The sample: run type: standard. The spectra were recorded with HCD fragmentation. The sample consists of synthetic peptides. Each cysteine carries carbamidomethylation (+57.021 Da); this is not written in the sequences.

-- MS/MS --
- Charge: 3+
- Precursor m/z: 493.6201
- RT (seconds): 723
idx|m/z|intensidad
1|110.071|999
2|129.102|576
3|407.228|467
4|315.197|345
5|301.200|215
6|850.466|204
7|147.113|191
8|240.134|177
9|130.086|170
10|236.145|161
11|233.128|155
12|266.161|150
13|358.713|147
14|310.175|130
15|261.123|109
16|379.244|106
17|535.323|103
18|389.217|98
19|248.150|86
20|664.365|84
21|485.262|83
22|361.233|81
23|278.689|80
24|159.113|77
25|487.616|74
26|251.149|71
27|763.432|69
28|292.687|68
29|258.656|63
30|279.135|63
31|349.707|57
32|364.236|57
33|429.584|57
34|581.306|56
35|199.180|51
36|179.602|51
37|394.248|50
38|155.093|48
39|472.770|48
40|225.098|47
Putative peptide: HKIIHSVEKPYK (high)
Modifications: none
Monoisotopic mass: 1477.8405 Da
Intensity explained: 79%
Backbone bonds with an ion: 9 of 11
Order not fixed by the main ion series: H1-K2, I4-H5
Fragment ions: 110.071 imm. H, 129.102 y1-H2O, 130.086 y1-NH3, 147.113 y1, 225.098 internal HS, 233.128 internal PY-CO, 248.150 b2-H2O, 251.149 internal IH, 261.123 internal PY, 266.161 b2, 310.175 y2, 315.197 b5++, 349.707 b6-H2O++, 358.713 b6++, 361.233 b3-H2O, 364.236 internal IIH, 379.244 b3, 389.217 y3-H2O, 407.228 y3, 472.770 b8++, 485.262 y8-H2O++, 487.616 precursor-H2O+++, 535.323 y4, 664.365 y5, 763.432 y6, 850.466 y7